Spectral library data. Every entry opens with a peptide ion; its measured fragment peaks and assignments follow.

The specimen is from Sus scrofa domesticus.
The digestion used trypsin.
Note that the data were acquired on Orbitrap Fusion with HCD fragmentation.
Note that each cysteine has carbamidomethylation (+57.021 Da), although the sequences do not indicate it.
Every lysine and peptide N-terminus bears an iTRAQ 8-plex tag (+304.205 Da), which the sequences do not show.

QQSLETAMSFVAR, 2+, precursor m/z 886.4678
#1 139.09, 15
#2 141.09, 35
#3 143.10, 27
#4 145.10, 10
#5 145.11, 15
#6 147.11, 36
#7 149.12, 15
#8 158.09, 9 y1-NH3
#9 159.10, 20
#10 161.11, 9
#11 175.12, 71 y1
#12 201.18, 29
#13 203.18, 47
#14 205.19, 21
#15 213.09, 11
#16 219.19, 17
#17 221.19, 30
#18 223.20, 12
#19 304.22, 19
#20 305.21, 43
#21 359.24, 9
#22 390.30, 23
#23 418.29, 84
#24 419.24, 9
#25 419.31, 10
#26 433.27, 46
#27 451.31, 19
#28 472.33, 100
#29 519.34, 11
#30 532.34, 10
#31 552.36, 19
#32 561.32, 14
#33 633.38, 47
#34 665.45, 11
#35 684.40, 27
#36 704.46, 12
#37 732.45, 30
#38 762.43, 11
#39 781.41, 18
#40 798.45, 18
#41 845.54, 17
#42 877.51, 11
#43 877.97, 15
#44 882.45, 21 y8
#45 891.47, 15
#46 926.51, 20
#47 973.59, 9
#48 1011.50, 15 y9
#49 1039.59, 31
#50 1087.64, 10
#51 1124.58, 9 y10
#52 1138.66, 12
#53 1211.61, 24 y11
#54 1252.70, 20
#55 1339.67, 22 y12
#56 1353.75, 67
#57 1449.74, 10
#58 1450.72, 15
#59 1451.70, 9
#60 1466.84, 45
#61 1467.79, 64
#62 1468.76, 39
#63 1624.91, 9
#64 1625.87, 12
Confidence: 0.99

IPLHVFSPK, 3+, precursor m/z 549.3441
#1 110.07, 63 Imm-H
#2 139.09, 4
#3 141.09, 9
#4 143.10, 9
#5 145.10, 4
#6 145.11, 3
#7 147.11, 8
#8 149.12, 4
#9 153.11, 2
#10 157.10, 4
#11 159.10, 3
#12 161.11, 3
#13 163.11, 3
#14 175.12, 2
#15 201.18, 11
#16 203.18, 13
#17 205.19, 6
#18 209.14, 10 HV-CO internal
#19 213.16, 5
#20 219.15, 3
#21 219.19, 9
#22 221.19, 10
#23 223.20, 5
#24 237.13, 6 HV internal
#25 241.16, 3
#26 244.17, 2
#27 247.14, 2 VF internal
#28 251.15, 2 LH internal
#29 258.18, 6
#30 274.69, 6 y2++
#31 282.17, 2
#32 284.18, 2
#33 304.23, 4
#34 305.21, 18
#35 320.21, 2
#36 321.20, 2
#37 348.20, 7 PLH internal
#38 361.25, 3
#39 366.19, 3
#40 369.25, 13
#41 370.20, 2
#42 382.75, 2
#43 383.25, 38 b4++
#44 390.30, 8 a1
#45 415.21, 2
#46 417.22, 2
#47 417.29, 5
#48 418.29, 100 b1
#49 432.78, 4 b5++
#50 447.27, 2 PLHV internal
#51 451.31, 23 y1
#52 461.30, 2
#53 471.35, 2
#54 515.35, 9 b2
#55 600.44, 13 a3
#56 614.38, 3
#57 617.39, 2 y3-H2O
#58 627.43, 4
#59 628.43, 82 b3
#60 635.40, 10 y3
#61 764.47, 2
#62 765.48, 5 b4
#63 782.47, 15 y4
#64 881.54, 4 y5
Confidence: 0.99

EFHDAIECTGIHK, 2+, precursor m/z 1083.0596
#1 110.07, 27 Imm-H
#2 139.09, 11
#3 141.09, 27
#4 143.10, 13
#5 145.10, 8
#6 147.11, 24
#7 149.12, 15
#8 159.10, 12
#9 173.46, 20
#10 201.18, 22
#11 203.18, 56
#12 205.19, 13
#13 219.19, 17
#14 221.19, 21
#15 223.20, 7
#16 235.12, 8
#17 253.13, 8
#18 305.21, 27
#19 368.18, 8
#20 370.19, 10
#21 406.25, 9 a1
#22 418.29, 12
#23 433.25, 8
#24 434.25, 100 b1
#25 451.31, 63 y1
#26 553.32, 23 a2
#27 581.32, 51 b2
#28 588.37, 58 y2
#29 590.34, 25
#30 690.38, 26 a3
#31 701.46, 9 y3
#32 703.43, 21
#33 718.38, 30 b3
#34 720.45, 9
#35 723.84, 10 b10-H2O++
#36 732.84, 11 b10++
#37 758.48, 15 y4
#38 831.48, 43
#39 833.40, 67 b4
#40 857.91, 7 b12++
#41 876.44, 10
#42 904.45, 46 b5
#43 972.97, 9
#44 1017.53, 26 b6
#45 1019.55, 18 y6
#46 1074.55, 10 parent-NH3++
#47 1146.57, 19 b7
#48 1147.60, 7
#49 1148.60, 15 y7
#50 1307.57, 7
#51 1332.72, 16 y9
#52 1447.74, 16 y10
#53 1464.68, 11 b10
#54 1550.73, 10
#55 1577.76, 10 b11
#56 1578.72, 9
#57 1579.79, 7
#58 1584.81, 11 y11
#59 1607.58, 7
#60 1732.84, 11
#61 1860.94, 12
#62 1861.91, 12
#63 1944.98, 7
#64 1946.48, 7
Confidence: 0.99

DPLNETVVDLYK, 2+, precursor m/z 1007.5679
#1 110.07, 8
#2 136.08, 4 Imm-Y
#3 139.09, 4
#4 141.09, 10
#5 143.10, 11
#6 145.10, 5
#7 145.11, 5
#8 147.11, 11
#9 149.12, 5
#10 159.10, 5
#11 161.11, 3
#12 163.11, 2
#13 173.47, 3
#14 183.15, 4 PL-CO internal
#15 201.18, 18
#16 203.18, 20
#17 205.19, 8
#18 211.14, 3 PL internal
#19 219.19, 11
#20 221.19, 12
#21 223.20, 4
#22 229.08, 8
#23 231.09, 4
#24 253.08, 3
#25 300.12, 9
#26 302.13, 6
#27 305.21, 10
#28 322.24, 3
#29 323.22, 3
#30 325.19, 4 PLN internal
#31 371.16, 6
#32 373.16, 5
#33 376.24, 3
#34 419.23, 6
#35 420.24, 100 b1
#36 451.31, 25 y1
#37 454.23, 4 PLNE internal
#38 486.28, 3
#39 517.29, 2 b2
#40 528.29, 2
#41 537.27, 4
#42 557.32, 3
#43 614.38, 10 y2
#44 629.36, 3
#45 630.37, 5 b3
#46 636.33, 3
#47 694.38, 3
#48 727.46, 10 y3
#49 744.42, 5 b4
#50 842.49, 7 y4
#51 868.45, 3
#52 873.46, 6 b5
#53 896.44, 3
#54 941.56, 6 y5
#55 956.49, 4 b6-H2O
#56 974.50, 6 b6
#57 1040.63, 3 y6
#58 1055.56, 3 b7-H2O
#59 1073.57, 5 b7
#60 1156.59, 2
#61 1172.65, 2 b8
#62 1287.65, 7 b9
#63 1594.88, 4 y11
#64 1709.92, 3
Confidence: 0.99